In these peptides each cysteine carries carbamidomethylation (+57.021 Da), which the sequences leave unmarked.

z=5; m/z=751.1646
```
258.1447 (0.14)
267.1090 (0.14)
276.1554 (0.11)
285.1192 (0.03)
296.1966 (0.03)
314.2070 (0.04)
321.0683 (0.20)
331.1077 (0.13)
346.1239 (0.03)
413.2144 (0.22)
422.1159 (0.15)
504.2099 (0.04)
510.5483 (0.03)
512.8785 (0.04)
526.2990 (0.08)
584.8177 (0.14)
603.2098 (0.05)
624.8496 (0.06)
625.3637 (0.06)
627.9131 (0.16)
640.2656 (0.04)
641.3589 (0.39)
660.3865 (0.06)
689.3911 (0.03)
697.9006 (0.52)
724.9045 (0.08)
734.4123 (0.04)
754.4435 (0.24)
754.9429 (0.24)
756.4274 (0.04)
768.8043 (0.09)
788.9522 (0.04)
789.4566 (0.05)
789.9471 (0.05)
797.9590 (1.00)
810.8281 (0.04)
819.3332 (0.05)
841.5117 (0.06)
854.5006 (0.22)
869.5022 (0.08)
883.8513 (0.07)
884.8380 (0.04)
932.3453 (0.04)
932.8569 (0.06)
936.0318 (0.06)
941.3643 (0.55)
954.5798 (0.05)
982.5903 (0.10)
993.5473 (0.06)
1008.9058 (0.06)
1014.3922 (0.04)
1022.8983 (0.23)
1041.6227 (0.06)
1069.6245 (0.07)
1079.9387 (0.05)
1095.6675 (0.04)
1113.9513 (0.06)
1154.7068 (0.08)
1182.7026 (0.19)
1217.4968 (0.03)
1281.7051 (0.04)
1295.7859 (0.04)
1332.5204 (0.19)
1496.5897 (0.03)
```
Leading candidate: CCTKPESERMPCTEDYLSLILNRLCVLHEK [99%]
Mods: only the fixed ones
Error: +5.5 ppm
Cleavages seen: 17 of 29
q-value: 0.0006
Source protein: Albumin (ALB, P02769)
Taxon: Bos taurus
Neutral mass: 3750.787 Da
Residues the ladder does not order: K4-M10, P11-C12, N22-C25, E29-K30
Marked peaks: y2-H2O (258.1447), int. HE (267.1090), y2 (276.1554), int. LSL-H2O (296.1966), int. LSL (314.2070), b2 (321.0683), int. ESE (346.1239), y3 (413.2144), b3 (422.1159), b12(3+) (512.8785), y4 (526.2990), y9(2+) (584.8177), int. PCTED (603.2098), y5 (625.3637), b15(3+) (627.9131), b10(2+) (640.2656), y10(2+) (641.3589), y11-NH3(2+) (689.3911), y11(2+) (697.9006), y12(2+) (754.4435), y12(2+) 13C (754.9429), b12(2+) (768.8043), y13-H2O(2+) (788.9522), y13-H2O(2+) 13C (789.4566), y13(2+) (797.9590), b13(2+) (819.3332), y14(2+) (854.5006), b14(2+) (883.8513), b15-NH3(2+) (932.8569), y15(2+) (936.0318), b15(2+) (941.3643), y16(2+) (993.5473), b16-NH3(2+) (1014.3922), b16(2+) (1022.8983), b18-H2O(2+) (1113.9513), y10 (1281.7051)

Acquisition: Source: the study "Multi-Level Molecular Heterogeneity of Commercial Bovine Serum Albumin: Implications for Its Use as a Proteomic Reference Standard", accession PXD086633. Biological source: Bos taurus. Protease used: trypsin. MS2 spectra: HCD, acquired on Q Exactive.